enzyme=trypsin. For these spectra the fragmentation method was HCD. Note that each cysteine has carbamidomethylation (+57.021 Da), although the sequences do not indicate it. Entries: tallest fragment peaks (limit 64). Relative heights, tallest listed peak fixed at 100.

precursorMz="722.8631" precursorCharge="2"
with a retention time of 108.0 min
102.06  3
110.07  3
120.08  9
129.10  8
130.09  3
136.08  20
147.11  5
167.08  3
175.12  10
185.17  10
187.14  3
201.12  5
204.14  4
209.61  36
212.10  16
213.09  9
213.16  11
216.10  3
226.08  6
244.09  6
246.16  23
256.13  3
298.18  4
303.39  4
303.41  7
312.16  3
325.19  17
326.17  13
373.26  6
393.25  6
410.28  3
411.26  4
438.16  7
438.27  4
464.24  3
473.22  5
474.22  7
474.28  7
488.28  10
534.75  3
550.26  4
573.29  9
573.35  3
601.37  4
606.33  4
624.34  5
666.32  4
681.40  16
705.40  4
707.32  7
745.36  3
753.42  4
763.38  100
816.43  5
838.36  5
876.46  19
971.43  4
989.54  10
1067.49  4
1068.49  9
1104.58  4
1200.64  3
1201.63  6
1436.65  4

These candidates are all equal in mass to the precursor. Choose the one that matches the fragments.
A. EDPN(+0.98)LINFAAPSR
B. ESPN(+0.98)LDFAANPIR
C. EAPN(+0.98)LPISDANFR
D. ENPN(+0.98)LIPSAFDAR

Choose D, ENPN(+0.98)LIPSAFDAR. Ion types: b and y; matched: 2 for A, 1 for B, 1 for C and 9 for D.

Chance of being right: 0.98
Marked peaks: y1 +R = 175.12 | y2 +A = 246.16 | y6 = 666.32 | y7 +P = 763.38 | y8 +I = 876.46 | y9 +L = 989.54 | y10 +N(+0.98) = 1104.58 | y11 +P = 1201.63 | b2 +EN = 244.09 | y7-H2O = 745.36 | b2-H2O = 226.08 | b4-H2O = 438.16 | a1 = 102.06 | a2 = 216.10 | internal PSA = 256.13 | internal IPS = 298.18 | internal PN(+0.98)L = 326.17 | internal LIPS = 411.26 | Imm-F = 120.08